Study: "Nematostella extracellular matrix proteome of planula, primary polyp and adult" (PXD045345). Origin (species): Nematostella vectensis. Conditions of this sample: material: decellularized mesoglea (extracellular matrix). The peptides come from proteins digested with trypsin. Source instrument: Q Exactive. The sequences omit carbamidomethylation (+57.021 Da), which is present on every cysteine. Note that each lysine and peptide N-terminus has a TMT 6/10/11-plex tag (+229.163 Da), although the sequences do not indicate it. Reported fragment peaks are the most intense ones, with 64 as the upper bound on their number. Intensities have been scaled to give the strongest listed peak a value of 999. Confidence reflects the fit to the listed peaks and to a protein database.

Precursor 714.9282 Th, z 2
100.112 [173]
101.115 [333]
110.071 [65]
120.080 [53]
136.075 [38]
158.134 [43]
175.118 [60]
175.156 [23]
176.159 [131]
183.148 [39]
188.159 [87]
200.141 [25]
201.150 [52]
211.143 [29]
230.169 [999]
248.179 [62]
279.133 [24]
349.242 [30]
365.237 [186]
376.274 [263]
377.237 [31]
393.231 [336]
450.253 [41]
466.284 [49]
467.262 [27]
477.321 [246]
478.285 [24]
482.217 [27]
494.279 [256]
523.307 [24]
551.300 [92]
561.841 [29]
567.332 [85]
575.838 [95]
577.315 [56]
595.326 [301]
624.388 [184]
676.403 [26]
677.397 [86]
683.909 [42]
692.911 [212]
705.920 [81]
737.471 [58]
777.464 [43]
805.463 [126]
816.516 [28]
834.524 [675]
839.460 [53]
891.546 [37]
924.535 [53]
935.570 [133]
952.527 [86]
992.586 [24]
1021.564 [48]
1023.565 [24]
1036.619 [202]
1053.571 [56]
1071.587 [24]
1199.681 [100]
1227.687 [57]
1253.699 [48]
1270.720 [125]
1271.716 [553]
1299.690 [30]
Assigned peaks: 376.274: y1; 477.321: y2; 624.388: y3; 737.471: y4; 834.524: y5; 935.570: y6; 1036.619: y7; 393.231: b1; 494.279: b2; 595.326: b3; 805.463: b5; 952.527: b6; 1053.571: b7; 816.516: y5-H2O; 577.315: b3-H2O; 365.237: a1; 466.284: a2; 567.332: a3; 777.464: a5; 924.535: a6; 705.920: prec-H2O 2+; 183.148: internal PL-CO; 211.143: internal PL; 120.080: Imm-F; 136.075: Imm-Y; 230.169: whole tag
Matches:
1. YTTPLFTK (high)
PTMs: only the fixed ones | Chemical formula: C63[13C]8H111N11[15N]2O17 | Calculated mass: 1427.8430 Da | Matched intensity: 61% | Bond coverage: 7 of 7 | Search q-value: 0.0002 | Source protein: Dipeptidyl-peptidase IV (NEMVEDRAFT_v1g197301, A7RHS0) | Location: 627-634 | Neutral mass: 1427.842 Da | Stretches of unproven order: none